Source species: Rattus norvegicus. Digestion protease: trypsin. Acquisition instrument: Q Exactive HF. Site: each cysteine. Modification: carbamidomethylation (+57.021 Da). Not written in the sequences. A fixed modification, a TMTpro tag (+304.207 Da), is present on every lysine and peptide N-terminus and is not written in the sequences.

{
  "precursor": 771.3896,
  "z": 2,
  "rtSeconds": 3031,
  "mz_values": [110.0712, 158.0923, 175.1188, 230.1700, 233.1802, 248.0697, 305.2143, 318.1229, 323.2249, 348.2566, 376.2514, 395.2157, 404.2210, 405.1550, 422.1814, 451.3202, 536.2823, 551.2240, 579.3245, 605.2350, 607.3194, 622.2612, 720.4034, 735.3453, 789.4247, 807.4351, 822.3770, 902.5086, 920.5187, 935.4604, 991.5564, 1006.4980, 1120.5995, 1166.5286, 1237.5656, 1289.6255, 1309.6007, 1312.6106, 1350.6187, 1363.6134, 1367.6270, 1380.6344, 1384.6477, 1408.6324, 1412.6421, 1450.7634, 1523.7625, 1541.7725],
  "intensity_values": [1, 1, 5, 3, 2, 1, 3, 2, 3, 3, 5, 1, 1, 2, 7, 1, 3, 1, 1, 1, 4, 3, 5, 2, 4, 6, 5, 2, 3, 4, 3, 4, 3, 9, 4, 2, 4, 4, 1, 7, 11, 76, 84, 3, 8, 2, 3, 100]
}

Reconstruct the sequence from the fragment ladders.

The neutral mass of the precursor (m/z 771.3896, 2+) is 1540.765 Da.

y fragments, read from the C-terminus, starting with one water and one proton (19.018):
y1 175.1188: +156.1010 = R
y3 422.1814: +247.0626 = a gap (could be C(+57.02) + S, in either order)
y4 551.2240: +129.0426 = E
y5 622.2612: +71.0372 = A
y6 735.3453: +113.0841 = L/I
y7 822.3770: +87.0317 = S
y8 935.4604: +113.0834 = L/I
y9 1006.4980: +71.0376 = A
y10 1166.5286: +160.0306 = C(+57.02)
Subtract the last y ion from the whole peptide (MH+): 375.24 = A with the terminal +304.21

From the N-terminus, the b series, with one proton (1.007) as its origin:
b1 376.2514: +375.2441 = A with the terminal +304.21
b2 536.2823: +160.0309 = C(+57.02)
b3 607.3194: +71.0371 = A
b4 720.4034: +113.0840 = L/I
b5 807.4351: +87.0317 = S
b6 920.5187: +113.0836 = L/I
b7 991.5564: +71.0377 = A
b8 1120.5995: +129.0431 = E
Going from the last b ion to the whole peptide (MH+ minus water): 403.16 = a gap, not read here

Reading, N- to C-terminus: ACALSLAE[gap 247.0626]R (unresolved stretches are given as masses). I and L are not distinguished.

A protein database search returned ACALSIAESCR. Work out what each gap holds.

- SC[+57.0215]: calculated 247.063, observed 247.0626
Peptide mass: 1540.766 Da (calculated).

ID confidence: 99%
Fragment assignments:
158.0923  y1-NH3
175.1188  y1
305.2143  intact tag
318.1229  y2-NH3
348.2566  a1
376.2514  b1
405.1550  y3-NH3
422.1814  y3
536.2823  b2
551.2240  y4
579.3245  a3
605.2350  y5-NH3
607.3194  b3
622.2612  y5
720.4034  b4
735.3453  y6
789.4247  b5-H2O
807.4351  b5
822.3770  y7
902.5086  b6-H2O
920.5187  b6
935.4604  y8
991.5564  b7
1006.4980  y9
1120.5995  b8
1166.5286  y10
1541.7725  parent